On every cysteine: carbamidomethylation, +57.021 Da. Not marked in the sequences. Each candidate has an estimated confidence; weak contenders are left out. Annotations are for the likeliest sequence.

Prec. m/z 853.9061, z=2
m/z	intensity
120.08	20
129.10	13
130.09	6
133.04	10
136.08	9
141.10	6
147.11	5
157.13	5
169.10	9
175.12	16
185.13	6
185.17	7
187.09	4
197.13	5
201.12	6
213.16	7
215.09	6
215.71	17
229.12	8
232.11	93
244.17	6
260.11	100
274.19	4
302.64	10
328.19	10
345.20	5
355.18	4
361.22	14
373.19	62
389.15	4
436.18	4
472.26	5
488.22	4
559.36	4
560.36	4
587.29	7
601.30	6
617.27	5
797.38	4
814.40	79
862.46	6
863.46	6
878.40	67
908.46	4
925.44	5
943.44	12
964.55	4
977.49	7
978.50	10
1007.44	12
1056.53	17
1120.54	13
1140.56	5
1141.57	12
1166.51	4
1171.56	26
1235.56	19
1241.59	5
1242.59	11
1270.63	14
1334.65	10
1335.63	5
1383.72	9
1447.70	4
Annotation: {"y1 +R": 175.12, "y2 +V": 274.19, "y3 +S": 361.22, "y8": 878.40, "y9 +E": 1007.44, "y10 +L": 1120.54, "y11 +D": 1235.56, "y13 +LV": 1447.70, "b2 +CV": 260.11, "b3 +L": 373.19, "b4 +V": 472.26, "b5 +D": 587.29, "y8-CH4SO": 814.40, "y10-CH4SO": 1056.53, "y11-CH4SO": 1171.56, "y12-CH4SO": 1270.63, "y13-CH4SO": 1383.72, "b3-H2O": 355.18, "b8-H2O": 908.46, "a1": 133.04, "a2": 232.11, "a3": 345.20, "int(VL-CO)": 185.17, "int(DL-CO)": 201.12, "int(VL)": 213.16, "int(DL)": 229.12, "int(LVD)": 328.19}
Best candidate: CVLVDLEPGTM[Oxidation]DSVR (almost certain)
Molecular formula: C70H119N19O26S2; Monoisotopic mass: 1705.8015 Da; Error: -2.3 ppm; Explained intensity: 70%; Cleavages seen: 9 of 14; Order not fixed by the main ion series: C1-V2, P8-D12
Looks chimeric with: SDGGFTYDTSDLTAVR, 2+, precursor 852.89. Ions: y5 559.36, y8 862.46, y9 977.49, y10 1140.56

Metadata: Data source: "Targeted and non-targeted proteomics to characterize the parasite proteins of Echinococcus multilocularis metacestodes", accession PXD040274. Organism of origin: Echinococcus multilocularis. Sample details: material: metacestode vesicle tissue; method: nanoLC C18, Q Exactive, data-dependent label-free. The proteins underwent trypsin digestion. The peptide ions were fragmented by HCD.